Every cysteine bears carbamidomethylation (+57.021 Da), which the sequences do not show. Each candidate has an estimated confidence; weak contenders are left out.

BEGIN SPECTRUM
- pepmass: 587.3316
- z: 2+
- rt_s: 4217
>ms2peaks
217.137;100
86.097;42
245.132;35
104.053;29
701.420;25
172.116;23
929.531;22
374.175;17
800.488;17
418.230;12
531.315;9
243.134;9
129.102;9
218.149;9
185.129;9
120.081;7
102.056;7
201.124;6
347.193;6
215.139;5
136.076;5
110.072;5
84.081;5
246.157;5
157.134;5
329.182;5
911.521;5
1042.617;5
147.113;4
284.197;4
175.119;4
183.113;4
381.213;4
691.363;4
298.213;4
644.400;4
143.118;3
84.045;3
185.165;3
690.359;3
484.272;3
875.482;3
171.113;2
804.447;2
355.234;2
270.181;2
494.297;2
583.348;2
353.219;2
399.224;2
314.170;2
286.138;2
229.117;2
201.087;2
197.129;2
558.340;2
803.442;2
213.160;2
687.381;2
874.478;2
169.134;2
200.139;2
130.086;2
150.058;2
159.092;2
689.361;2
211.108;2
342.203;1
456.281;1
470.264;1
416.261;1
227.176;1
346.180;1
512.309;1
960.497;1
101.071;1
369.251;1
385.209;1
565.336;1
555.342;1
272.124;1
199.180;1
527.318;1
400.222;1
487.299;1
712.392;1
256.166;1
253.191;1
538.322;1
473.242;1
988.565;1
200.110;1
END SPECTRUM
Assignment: MLEVGLLAEAK - confident
Monoisotopic mass: 1172.6475 Da; Precursor error: +1.0 ppm; Cleavages seen: 10 of 10; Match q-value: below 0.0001; Source protein: Glutamate-1-semialdehyde 2,1-aminomutase (hemL, Q1DFA7); Residues: 332-342; Precursor neutral mass: 1172.649 Da
Assignments: 84.05 [imm. E-H2O]; 84.08 [imm. K-NH3]; 86.10 [imm. L/I]; 102.06 [imm. E]; 104.05 [imm. M]; 129.10 [y1-H2O]; 130.09 [y1-NH3]; 143.12 [GL-CO internal]; 147.11 [y1]; 157.13 [LA-CO internal]; 171.11 [GL internal]; 185.13 [LA internal]; 199.18 [LL-CO internal]; 200.14 [y2-H2O]; 201.09 [AE internal]; 201.12 [y2-NH3]; 211.11 [EV-H2O internal]; 215.14 [LE-CO internal]; 217.14 [a2]; 218.15 [y2]; 227.18 [LL internal]; 229.12 [EV internal]; 243.13 [LE internal]; 245.13 [b2]; 270.18 [VGL internal]; 272.12 [AEA internal]; 284.20 [GLL internal]; 286.14 [EVG internal]; 298.21 [LLA internal]; 314.17 [LAE internal]; 329.18 [y3-H2O]; 342.20 [LEV internal]; 346.18 [a3]; 347.19 [y3]; 355.23 [GLLA internal]; 374.18 [b3]; 385.21 [LAEA internal]; 399.22 [LEVG internal]; 400.22 [y4-H2O]; 418.23 [y4]; 473.24 [b4]; 531.32 [y5]; 644.40 [y6]; 701.42 [y7]; 800.49 [y8]; 911.52 [y9-H2O]; 929.53 [y9]; 1042.62 [y10]

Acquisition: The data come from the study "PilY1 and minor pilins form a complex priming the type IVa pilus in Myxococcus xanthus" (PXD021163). Sample source (organism): Myxococcus xanthus DK 1622. Digested with trypsin. The instrument used was Q Exactive.